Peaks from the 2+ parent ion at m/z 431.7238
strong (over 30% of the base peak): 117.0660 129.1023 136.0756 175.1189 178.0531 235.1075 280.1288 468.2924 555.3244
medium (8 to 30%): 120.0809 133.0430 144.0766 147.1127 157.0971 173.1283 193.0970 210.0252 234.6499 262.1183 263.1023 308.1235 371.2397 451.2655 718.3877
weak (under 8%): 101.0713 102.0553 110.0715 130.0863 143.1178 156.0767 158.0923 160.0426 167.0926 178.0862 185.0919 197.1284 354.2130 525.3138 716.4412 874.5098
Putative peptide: (cam)-SYSPPVR [probable, 85%]
Formula: C38H59N11O12 | Theoretical neutral mass: 861.4345 Da | Explained intensity: 65% | Bonds covered: 5 of 6 | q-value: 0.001 | Measured neutral mass: 861.433 Da
What each peak is: [(117.0660, "a1"), (136.0756, "immonium Y"), (157.0971, "SP-CO internal"), (158.0923, "y1-NH3"), (175.1189, "y1"), (185.0919, "SP internal"), (197.1284, "PV internal"), (234.6499, "y4 2+"), (280.1288, "a2"), (308.1235, "b2"), (354.2130, "y3-NH3"), (371.2397, "y3"), (451.2655, "y4-NH3"), (468.2924, "y4"), (555.3244, "y5"), (718.3877, "y6")]

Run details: The sample is from Macrostomum lignano. Enzymatic digestion was performed using trypsin. Which instrument and fragmentation? Q Exactive and HCD.